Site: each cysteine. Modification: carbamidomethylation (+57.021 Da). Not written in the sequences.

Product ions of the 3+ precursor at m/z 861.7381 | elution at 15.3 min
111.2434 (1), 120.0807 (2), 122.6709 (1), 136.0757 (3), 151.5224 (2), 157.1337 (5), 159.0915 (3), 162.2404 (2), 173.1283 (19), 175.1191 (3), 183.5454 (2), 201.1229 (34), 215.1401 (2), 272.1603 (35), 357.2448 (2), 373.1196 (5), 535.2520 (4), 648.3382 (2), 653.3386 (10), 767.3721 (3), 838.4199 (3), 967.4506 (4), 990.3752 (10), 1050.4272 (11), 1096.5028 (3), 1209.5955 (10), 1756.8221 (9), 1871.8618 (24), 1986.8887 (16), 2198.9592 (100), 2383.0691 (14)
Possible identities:
* SLAIPDDDRFEDLEEANPFSFR - 99%
Formula: C114H167N29O40 | Calculated mass: 2582.1925 Da | Error: -0.0 ppm | Matched intensity: 84% | Backbone bonds with an ion: 13 of 21 | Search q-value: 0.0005 | Observed mass: 2582.192 Da | Residues the ladder does not order: S1-L2, P5-D6, R9-D12, P18-F21
Fragment matches: 2198.9592 (y18), 272.1603 (b3), 201.1229 (b2), 1871.8618 (y15), 173.1283 (a2), 1986.8887 (y16), 2383.0691 (y20), 653.3386 (y5), 1209.5955 (y10), 1756.8221 (y14), 967.4506 (y8), 175.1191 (y1), 1096.5028 (y9), 767.3721 (y6), 838.4199 (y7), 120.0807 (imm(F))

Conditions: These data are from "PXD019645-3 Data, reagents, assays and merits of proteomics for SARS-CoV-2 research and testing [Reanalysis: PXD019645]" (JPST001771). Recorded for this sample: material: cells. The proteins had been digested by trypsin. Spectra from Orbitrap Fusion Lumos.